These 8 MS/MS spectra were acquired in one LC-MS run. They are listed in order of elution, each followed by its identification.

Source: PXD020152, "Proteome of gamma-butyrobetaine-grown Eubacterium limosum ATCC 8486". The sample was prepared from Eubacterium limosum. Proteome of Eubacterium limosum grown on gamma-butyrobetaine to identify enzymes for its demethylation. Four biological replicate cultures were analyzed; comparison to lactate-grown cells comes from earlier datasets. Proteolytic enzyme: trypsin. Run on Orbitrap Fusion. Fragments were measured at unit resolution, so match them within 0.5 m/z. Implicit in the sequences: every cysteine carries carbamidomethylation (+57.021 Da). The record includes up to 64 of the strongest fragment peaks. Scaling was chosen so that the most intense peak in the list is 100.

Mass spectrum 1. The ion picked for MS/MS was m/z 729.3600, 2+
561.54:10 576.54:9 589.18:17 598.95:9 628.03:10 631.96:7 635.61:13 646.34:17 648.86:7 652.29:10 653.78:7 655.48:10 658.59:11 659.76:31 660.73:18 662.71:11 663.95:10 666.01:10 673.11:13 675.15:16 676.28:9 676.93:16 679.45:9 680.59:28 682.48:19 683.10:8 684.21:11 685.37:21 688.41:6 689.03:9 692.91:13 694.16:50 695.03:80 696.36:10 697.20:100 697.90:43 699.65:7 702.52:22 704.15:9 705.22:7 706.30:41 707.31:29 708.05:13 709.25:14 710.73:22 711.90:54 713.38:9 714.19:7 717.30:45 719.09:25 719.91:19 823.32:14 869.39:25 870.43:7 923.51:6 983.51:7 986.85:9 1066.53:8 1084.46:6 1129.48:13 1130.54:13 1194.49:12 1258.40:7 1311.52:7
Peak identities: 706.30 -> y6, 869.39 -> y7 +Y, 1129.48 -> y9 +M[Oxidation]L, 1258.40 -> y10 +E, 694.16 -> y11^2 +K, 589.18 -> b5, 823.32 -> b7 +YA, 983.51 -> b8 +C, 1084.46 -> b9 +T, 1311.52 -> b11 +NI, 688.41 -> y6-H2O, 870.43 -> y7 M+1
First choice: AKEM[Oxidation]LYACTNIK
Estimated confidence: 0.99
Modifications: oxidation on M4
Molecular formula: C62H104N16O20S2
Monoisotopic mass: 1456.7054 Da
Precursor neutral mass: 1456.705 Da
Order not shown by the fragments: M4-L5, N10-I11

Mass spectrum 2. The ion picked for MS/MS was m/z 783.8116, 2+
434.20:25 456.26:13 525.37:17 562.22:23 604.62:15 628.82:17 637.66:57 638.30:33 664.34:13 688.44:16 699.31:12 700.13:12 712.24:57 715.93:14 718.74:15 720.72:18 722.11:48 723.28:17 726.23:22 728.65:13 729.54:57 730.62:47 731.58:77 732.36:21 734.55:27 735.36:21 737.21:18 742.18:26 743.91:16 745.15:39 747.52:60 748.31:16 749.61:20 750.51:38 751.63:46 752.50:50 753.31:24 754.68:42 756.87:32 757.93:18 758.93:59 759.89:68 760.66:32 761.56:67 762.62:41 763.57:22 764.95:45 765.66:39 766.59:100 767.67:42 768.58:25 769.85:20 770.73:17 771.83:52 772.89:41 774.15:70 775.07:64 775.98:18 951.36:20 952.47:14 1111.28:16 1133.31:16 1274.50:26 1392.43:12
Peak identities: 434.20 -> y3 +CVR, 562.22 -> y5 +GA, 722.11 -> y6 +C, 951.36 -> y8 +TQ, 1111.28 -> y9 +C, 1274.50 -> y10 +Y, 637.66 -> y10^2, 456.26 -> b3 +YEY, 1133.31 -> b9, 1392.43 -> b11 +CV, 699.31 -> b5-H2O, 723.28 -> y6 M+1, 952.47 -> y8 M+1
First choice: YEYCTQCGACVR
Estimated confidence: 0.90
Modifications: only the fixed ones
Molecular formula: C63H95N19O22S3
Monoisotopic mass: 1565.6061 Da
Precursor neutral mass: 1565.609 Da
Order not shown by the fragments: Y1-E2, T5-Q6, G8-A9, C10-V11

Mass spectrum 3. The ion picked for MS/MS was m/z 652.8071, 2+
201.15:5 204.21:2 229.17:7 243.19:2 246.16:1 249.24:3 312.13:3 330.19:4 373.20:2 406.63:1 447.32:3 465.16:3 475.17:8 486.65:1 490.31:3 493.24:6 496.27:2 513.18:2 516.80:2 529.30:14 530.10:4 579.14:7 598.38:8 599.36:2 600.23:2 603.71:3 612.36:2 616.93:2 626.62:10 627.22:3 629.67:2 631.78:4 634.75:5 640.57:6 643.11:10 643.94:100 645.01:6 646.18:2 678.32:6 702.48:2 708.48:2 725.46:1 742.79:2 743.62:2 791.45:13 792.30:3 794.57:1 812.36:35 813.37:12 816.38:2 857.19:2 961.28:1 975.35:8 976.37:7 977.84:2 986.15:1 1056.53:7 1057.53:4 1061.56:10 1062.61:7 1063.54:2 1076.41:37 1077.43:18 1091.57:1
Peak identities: 812.36 -> y6, 975.35 -> y7 +Y, 1076.41 -> y8 +T, 229.17 -> b2 +VE, 330.19 -> b3 +T, 493.24 -> b4 +Y, 312.13 -> b3-H2O, 475.17 -> b4-H2O, 201.15 -> a2, 465.16 -> a4, 643.94 -> precursor-H2O^2, 813.37 -> y6 M+1, 1077.43 -> y8 M+1
First choice: VETYPEFYEK
Estimated confidence: 0.90
Modifications: none
Molecular formula: C62H85N11O20
Monoisotopic mass: 1303.5972 Da
Taxon: Eubacterium limosum
Precursor neutral mass: 1303.600 Da
Order not shown by the fragments: V1-E2, P5-K10

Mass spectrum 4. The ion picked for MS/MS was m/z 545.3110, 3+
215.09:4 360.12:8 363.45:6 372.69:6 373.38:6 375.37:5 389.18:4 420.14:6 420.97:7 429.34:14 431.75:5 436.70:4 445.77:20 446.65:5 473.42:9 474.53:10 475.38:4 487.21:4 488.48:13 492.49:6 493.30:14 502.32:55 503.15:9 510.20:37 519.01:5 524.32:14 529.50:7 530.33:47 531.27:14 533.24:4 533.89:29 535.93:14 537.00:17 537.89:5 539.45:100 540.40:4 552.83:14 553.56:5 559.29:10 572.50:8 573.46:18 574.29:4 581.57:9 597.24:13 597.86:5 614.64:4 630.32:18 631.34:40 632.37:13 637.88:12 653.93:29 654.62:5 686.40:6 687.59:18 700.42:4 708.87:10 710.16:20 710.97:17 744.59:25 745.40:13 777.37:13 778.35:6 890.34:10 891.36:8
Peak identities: 360.12 -> y3 +VNK, 473.42 -> y4 +L, 530.33 -> y5 +G, 631.34 -> y6 +T, 372.69 -> y7^2 +L, 429.34 -> y8^2 +L, 700.42 -> y13^2, 777.37 -> b7, 389.18 -> b7^2, 890.34 -> b8 +L, 445.77 -> b8^2, 502.32 -> b9^2 +L, 552.83 -> b10^2 +T, 581.57 -> b11^2 +G, 637.88 -> b12^2 +L, 687.59 -> b13^2 +V, 493.30 -> b9-H2O^2, 744.59 -> b14^2 or y7, 539.45 -> precursor-H2O^3, 531.27 -> y5 M+1, 632.37 -> y6 M+1, 778.35 -> b7 M+1
First choice: YAKEDGILLTGLVNK
Estimated confidence: 0.99
Modifications: none
Molecular formula: C74H124N18O23
Monoisotopic mass: 1632.9087 Da
Taxon: Eubacterium limosum
Precursor neutral mass: 1632.911 Da
Order not shown by the fragments: Y1-A2, K3-I7, N14-K15

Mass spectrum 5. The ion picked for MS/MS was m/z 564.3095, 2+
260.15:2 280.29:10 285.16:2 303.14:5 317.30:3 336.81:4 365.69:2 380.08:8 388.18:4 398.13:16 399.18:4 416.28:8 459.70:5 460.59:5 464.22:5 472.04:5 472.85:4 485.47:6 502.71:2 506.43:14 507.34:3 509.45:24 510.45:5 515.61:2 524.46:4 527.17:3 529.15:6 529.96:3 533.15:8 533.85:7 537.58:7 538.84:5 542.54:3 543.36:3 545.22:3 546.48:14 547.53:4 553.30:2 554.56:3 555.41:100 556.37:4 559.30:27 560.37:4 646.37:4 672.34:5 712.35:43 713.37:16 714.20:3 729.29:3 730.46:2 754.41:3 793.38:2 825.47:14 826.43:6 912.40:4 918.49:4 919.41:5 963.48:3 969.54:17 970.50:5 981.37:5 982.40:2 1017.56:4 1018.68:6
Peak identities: 260.15 -> y2 +IK, 317.30 -> y3 +G, 464.22 -> y4 +F, 712.35 -> y6 +FT, 825.47 -> y7 +I, 969.54 -> y9 +GS, 303.14 -> b4, 416.28 -> b5 +I, 285.16 -> b4-H2O, 398.13 -> b5-H2O, 545.22 -> b6-H2O, 646.37 -> b7-H2O, 793.38 -> b8-H2O, 963.48 -> b10-H2O, 388.18 -> a5, 555.41 -> precursor-H2O^2, 399.18 -> b5-H2O M+1, 713.37 -> y6 M+1, 826.43 -> y7 M+1, 970.50 -> y9 M+1
First choice: GTGSIFTFGIK
Estimated confidence: 0.99
Modifications: none
Molecular formula: C53H82N12O15
Monoisotopic mass: 1126.6023 Da
Precursor neutral mass: 1126.604 Da
Order not shown by the fragments: G1-T2, G3-S4, F6-T7, I10-K11

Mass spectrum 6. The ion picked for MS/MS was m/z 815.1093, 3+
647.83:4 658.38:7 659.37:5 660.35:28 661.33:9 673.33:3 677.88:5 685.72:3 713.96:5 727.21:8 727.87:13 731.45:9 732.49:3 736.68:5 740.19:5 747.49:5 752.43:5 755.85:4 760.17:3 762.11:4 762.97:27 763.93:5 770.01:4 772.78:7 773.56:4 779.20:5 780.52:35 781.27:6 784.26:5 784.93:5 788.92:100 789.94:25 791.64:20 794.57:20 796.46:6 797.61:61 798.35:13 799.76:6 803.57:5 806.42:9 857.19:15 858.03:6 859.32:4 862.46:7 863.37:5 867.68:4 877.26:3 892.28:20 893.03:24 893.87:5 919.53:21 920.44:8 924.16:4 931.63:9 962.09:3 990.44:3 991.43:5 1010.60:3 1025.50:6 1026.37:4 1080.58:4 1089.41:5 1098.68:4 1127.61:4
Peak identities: 660.35 -> y6, 731.45 -> y7 +A, 862.46 -> y8 +M, 919.53 -> y9 +G, 990.44 -> y10 +A, 794.57 -> y16^2, 727.87 -> b15^2, 762.97 -> b16^2 +A, 791.64 -> b17^2 +G, 857.19 -> b18^2 +M, 661.33 -> y6 M+1, 732.49 -> y7 M+1, 920.44 -> y9 M+1
First choice: TATGLLTPTSGQLLVAGMAPSVETK
Estimated confidence: 0.90
Modifications: none
Molecular formula: C106H183N27O36S
Monoisotopic mass: 2442.3040 Da
Precursor neutral mass: 2442.306 Da
Order not shown by the fragments: T1-T9, S10-V15, P20-K25

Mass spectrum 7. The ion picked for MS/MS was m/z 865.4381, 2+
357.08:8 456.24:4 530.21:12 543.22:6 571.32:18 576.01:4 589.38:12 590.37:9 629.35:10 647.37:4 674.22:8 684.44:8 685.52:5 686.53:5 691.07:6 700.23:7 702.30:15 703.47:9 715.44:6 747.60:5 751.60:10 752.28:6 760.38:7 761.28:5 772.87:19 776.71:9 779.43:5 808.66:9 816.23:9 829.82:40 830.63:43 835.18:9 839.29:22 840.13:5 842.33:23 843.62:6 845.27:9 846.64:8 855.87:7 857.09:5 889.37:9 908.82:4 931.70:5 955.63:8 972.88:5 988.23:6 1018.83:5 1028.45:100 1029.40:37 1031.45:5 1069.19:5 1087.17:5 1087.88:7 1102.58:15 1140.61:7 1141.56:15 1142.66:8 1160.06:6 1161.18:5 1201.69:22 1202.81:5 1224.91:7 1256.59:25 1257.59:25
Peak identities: 1028.45 -> y9, 1141.56 -> y10 +I, 1256.59 -> y11 +D, 772.87 -> y14^2 +MGV, 589.38 -> b6, 702.30 -> b7 +I, 1140.61 -> b11, 357.08 -> b4-H2O, 456.24 -> b5-H2O, 684.44 -> b7-H2O, 674.22 -> a7, 571.32 -> y10^2 or b6-H2O, 703.47 -> b7 M+1, 1029.40 -> y9 M+1, 1142.66 -> y10 M+1, 1257.59 -> y11 M+1
First choice: SVMGVDIPEIVDNVDK
Estimated confidence: 0.90
Modifications: none
Molecular formula: C74H124N18O27S
Monoisotopic mass: 1728.8604 Da
Taxon: Eubacterium limosum
Precursor neutral mass: 1728.862 Da
Order not shown by the fragments: S1-V2, M3-V5, P8-V11, D12-K16

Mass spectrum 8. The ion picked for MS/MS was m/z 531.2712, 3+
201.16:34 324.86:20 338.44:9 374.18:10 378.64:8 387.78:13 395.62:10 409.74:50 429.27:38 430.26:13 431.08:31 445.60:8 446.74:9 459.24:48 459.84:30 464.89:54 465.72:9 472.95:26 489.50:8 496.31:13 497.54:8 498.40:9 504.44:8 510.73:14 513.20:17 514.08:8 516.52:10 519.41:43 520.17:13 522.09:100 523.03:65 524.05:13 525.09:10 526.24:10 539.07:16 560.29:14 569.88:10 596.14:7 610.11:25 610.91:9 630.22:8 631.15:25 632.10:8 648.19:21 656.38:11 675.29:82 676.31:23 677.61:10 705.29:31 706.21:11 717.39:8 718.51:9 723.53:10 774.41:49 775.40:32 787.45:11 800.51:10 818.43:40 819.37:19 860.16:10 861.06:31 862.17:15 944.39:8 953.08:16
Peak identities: 374.18 -> y3 +LNK, 560.29 -> y5 +DA, 675.29 -> y6 +D, 774.41 -> y7 +V, 387.78 -> y7^2, 944.39 -> y9 +GL, 472.95 -> y9^2, 717.39 -> y13^2, 648.19 -> b6, 705.29 -> b7 +G, 818.43 -> b8 +L, 409.74 -> b8^2, 459.24 -> b9^2 +V, 723.53 -> b14^2, 378.64 -> y7-H2O^2, 630.22 -> b6-H2O, 676.31 -> y6 M+1, 706.21 -> b7 M+1, 775.40 -> y7 M+1, 819.37 -> b8 M+1
First choice: SADFVQGLVDDALNK
Estimated confidence: 0.99
Modifications: none
Molecular formula: C69H110N18O25
Monoisotopic mass: 1590.7890 Da
Precursor neutral mass: 1590.792 Da
Order not shown by the fragments: S1-A2, D3-Q6, D11-A12, L13-N14